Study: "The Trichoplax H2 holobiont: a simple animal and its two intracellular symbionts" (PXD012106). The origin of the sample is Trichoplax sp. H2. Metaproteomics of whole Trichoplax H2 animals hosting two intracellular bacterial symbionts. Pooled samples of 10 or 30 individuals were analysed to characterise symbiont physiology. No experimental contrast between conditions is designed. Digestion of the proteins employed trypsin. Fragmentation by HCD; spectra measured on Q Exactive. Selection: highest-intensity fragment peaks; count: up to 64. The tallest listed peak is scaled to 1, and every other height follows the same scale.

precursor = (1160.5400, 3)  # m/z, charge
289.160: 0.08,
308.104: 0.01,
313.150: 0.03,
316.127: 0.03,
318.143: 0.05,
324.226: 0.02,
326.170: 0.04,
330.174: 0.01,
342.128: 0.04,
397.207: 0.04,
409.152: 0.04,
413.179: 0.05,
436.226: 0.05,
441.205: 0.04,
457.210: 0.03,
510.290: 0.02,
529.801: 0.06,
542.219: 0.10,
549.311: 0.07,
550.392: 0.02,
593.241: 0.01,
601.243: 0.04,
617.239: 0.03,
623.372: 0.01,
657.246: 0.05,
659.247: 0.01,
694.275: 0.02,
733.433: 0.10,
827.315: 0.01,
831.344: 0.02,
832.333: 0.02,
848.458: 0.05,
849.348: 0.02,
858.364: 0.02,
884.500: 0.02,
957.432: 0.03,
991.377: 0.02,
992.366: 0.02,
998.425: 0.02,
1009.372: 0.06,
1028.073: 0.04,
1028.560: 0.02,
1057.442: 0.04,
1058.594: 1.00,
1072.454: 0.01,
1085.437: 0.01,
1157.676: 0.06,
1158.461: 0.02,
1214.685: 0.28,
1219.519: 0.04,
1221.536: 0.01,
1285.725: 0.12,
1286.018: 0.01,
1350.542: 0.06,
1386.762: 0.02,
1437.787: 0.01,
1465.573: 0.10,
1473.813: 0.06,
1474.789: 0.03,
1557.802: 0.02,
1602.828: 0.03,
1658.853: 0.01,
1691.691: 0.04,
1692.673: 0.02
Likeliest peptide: FC(cam)TPSQQC(cam)PIMDPEWESTAGVPIDAILFGGR (0.99)
Elemental formula: C153H231N39O48S3
Monoisotopic mass: 3478.5996 Da
Mass error: -0.4 ppm
Share of listed intensity explained: 83%
Cleavages seen: 21 of 30
Measured neutral mass: 3478.598 Da
Assigned peaks: y3 at 289.16, b2 at 308.10, internal PSQ at 313.15, internal EW at 316.13, internal PID at 326.17, internal DPE at 342.13, internal PIDA at 397.21, b3 at 409.15, internal PEW at 413.18, y4 at 436.23, internal PSQQ at 441.21, internal PIMD at 457.21, internal PIDAI at 510.29, y10²⁺ at 529.80, internal PEWE at 542.22, y5 at 549.31, b5 at 593.24, internal PIDAIL at 623.37, y7 at 733.43, b7-H2O at 831.34, b7-NH3 at 832.33, y8 at 848.46, b7 at 849.35, b8-H2O at 991.38, b8-NH3 at 992.37, b8 at 1009.37, y10 at 1058.59, y11 at 1157.68, y12 at 1214.69, b10 at 1219.52, y13 at 1285.73, b11 at 1350.54, y14 at 1386.76, b12 at 1465.57, y15 at 1473.81, y16 at 1602.83, b14 at 1691.69